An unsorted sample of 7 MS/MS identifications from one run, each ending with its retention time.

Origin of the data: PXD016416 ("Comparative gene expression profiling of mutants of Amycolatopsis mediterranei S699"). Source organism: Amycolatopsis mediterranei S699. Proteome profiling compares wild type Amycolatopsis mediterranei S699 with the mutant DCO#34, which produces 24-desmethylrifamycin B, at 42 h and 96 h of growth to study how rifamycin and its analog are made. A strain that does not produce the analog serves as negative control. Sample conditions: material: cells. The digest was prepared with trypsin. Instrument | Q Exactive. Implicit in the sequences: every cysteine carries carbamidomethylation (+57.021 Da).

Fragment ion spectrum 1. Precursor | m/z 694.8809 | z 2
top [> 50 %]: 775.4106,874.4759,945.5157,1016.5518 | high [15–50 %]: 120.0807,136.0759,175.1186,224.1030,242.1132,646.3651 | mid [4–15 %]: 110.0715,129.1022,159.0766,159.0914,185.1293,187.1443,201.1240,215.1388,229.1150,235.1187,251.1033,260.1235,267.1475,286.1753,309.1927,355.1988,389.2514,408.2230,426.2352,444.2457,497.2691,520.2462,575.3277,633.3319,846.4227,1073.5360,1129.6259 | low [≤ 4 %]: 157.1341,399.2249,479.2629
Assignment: GTTLAAVEAWTLR (confident, 99%)
Peak assignments:
internal LA-CO 157.13
b2 159.08
imm. W 159.09
y1 175.12
internal LA 185.13
internal TL-CO 187.14
internal TL 215.14
b3-H2O 242.11
b3 260.12
internal TLA 286.18
b4-H2O 355.20
y3 389.25
b5-H2O 426.24
b5 444.25
b6-H2O 497.27
y4 575.33
y5 646.37
y6 775.41
y7 874.48
y8 945.52
y9 1016.55
y10 1129.63
Eluted at 50.8 min

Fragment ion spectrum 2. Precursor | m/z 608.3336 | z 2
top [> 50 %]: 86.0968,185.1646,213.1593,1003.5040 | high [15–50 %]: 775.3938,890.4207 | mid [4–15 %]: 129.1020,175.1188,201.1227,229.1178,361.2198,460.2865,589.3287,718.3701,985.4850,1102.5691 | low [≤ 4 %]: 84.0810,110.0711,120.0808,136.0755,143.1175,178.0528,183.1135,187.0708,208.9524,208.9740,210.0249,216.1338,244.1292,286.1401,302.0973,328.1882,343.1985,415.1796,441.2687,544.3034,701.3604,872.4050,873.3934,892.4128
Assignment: LVLDGEEVSVR (confident, 99%)
Peak assignments:
imm. L/I 86.10
y1 175.12
a2 185.16
internal GE 187.07
internal LD-CO 201.12
b2 213.16
internal LD 229.12
internal LDG 286.14
internal DGE 302.10
internal VLD 328.19
y3 361.22
internal LDGE 415.18
b4 441.27
y4 460.29
y5 589.33
y6 718.37
y7 775.39
y8-H2O 872.41
y8-NH3 873.39
y8 890.42
y9-H2O 985.49
y9 1003.50
y10 1102.57
Eluted at 40.2 min

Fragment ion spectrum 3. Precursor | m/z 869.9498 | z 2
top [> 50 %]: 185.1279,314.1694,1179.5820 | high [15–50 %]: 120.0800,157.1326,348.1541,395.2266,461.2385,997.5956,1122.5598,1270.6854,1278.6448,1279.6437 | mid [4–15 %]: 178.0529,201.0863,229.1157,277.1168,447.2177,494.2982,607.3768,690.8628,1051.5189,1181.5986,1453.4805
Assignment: IAEFVGADAEELVFTK (confident, 99%)
Peak assignments:
imm. F 120.08
a2 157.13
b2 185.13
internal AE 201.09
internal EF 277.12
b3 314.17
internal AEF 348.15
y3 395.23
internal AEFV 447.22
b4 461.24
y4 494.30
y5 607.38
y9 1051.52
y10 1122.56
y11 1179.58
y12 1278.64
Eluted at 51.7 min

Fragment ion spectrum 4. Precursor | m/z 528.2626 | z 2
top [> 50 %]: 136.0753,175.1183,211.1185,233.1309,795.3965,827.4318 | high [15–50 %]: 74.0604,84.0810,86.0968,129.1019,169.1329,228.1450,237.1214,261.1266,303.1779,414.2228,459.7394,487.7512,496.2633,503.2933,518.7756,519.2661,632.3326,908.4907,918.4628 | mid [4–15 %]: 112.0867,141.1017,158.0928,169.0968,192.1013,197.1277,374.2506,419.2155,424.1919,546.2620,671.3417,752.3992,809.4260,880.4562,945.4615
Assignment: M(ox)LYEEAKR (confident, 99%)
Peak assignments:
imm. K-NH3 84.08
imm. L/I 86.10
imm. R-NH3 112.09
imm. Y 136.08
y1-NH3 158.09
y1 175.12
b2-CH4SO 197.13
a2 233.13
b2 261.13
y3 374.25
b3 424.19
p-CH4SO 2+ 496.26
y4 503.29
p-H2O 2+ 519.27
y5 632.33
y6 795.40
y7 908.49
Further peaks fit a co-eluting peptide: ARPALGGEGAR (2+), giving b2 228.15, y3 303.18, y6 546.26, b8 752.40, b9 809.43, y9 827.43
Eluted at 29.9 min

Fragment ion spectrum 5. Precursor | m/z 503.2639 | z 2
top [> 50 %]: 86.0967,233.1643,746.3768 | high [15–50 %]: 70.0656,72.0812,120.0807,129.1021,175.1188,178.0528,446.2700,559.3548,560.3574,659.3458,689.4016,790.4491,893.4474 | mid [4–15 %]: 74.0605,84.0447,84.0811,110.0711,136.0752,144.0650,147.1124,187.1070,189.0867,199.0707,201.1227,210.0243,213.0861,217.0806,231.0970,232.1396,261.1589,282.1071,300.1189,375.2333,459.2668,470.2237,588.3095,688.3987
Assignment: DTTEIASLR (confident, 99%)
Peak assignments:
imm. T 74.06
imm. E-H2O 84.04
imm. L/I 86.10
y1 175.12
a2 189.09
b2-H2O 199.07
b2 217.08
b3-H2O 300.12
y3 375.23
y4 446.27
y5 559.35
y6 688.40
Eluted at 38.7 min

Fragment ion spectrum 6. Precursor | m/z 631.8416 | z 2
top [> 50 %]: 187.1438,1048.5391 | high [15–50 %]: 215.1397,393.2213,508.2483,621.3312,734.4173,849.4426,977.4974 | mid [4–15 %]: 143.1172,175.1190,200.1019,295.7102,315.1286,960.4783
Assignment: TLAQDLLDAFR (confident, 99%)
Peak assignments:
y1 175.12
a2 187.14
internal AQ 200.10
b2 215.14
internal AQD 315.13
y3 393.22
y4 508.25
y5 621.33
y6 734.42
y7 849.44
y8-NH3 960.48
y8 977.50
y9 1048.54
Eluted at 56.2 min

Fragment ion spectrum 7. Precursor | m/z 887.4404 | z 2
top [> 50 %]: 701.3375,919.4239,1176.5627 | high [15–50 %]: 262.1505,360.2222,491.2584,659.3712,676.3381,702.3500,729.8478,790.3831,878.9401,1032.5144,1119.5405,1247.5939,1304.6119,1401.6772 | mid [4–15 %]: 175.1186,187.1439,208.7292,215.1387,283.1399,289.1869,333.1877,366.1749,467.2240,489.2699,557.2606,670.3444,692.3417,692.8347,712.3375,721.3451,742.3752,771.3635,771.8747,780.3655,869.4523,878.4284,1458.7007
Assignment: ITTGPGAGSIENGQSAASR (confident, 99%)
Peak assignments:
y1 175.12
a2 187.14
b2 215.14
y2 262.15
internal GPGA 283.14
y3 333.19
y5 491.26
y7 676.34
y15-H2O 2+ 692.34
y15-NH3 2+ 692.83
y15 2+ 701.34
y16-NH3 2+ 721.35
y16 2+ 729.85
b9 742.38
y17-H2O 2+ 771.36
y17-NH3 2+ 771.87
y17 2+ 780.37
y8 790.38
p-H2O 2+ 878.43
p-NH3 2+ 878.94
y9 919.42
y10 1032.51
y11 1119.54
y12 1176.56
y13 1247.59
y14 1304.61
y15 1401.68
y16 1458.70
Eluted at 34.4 min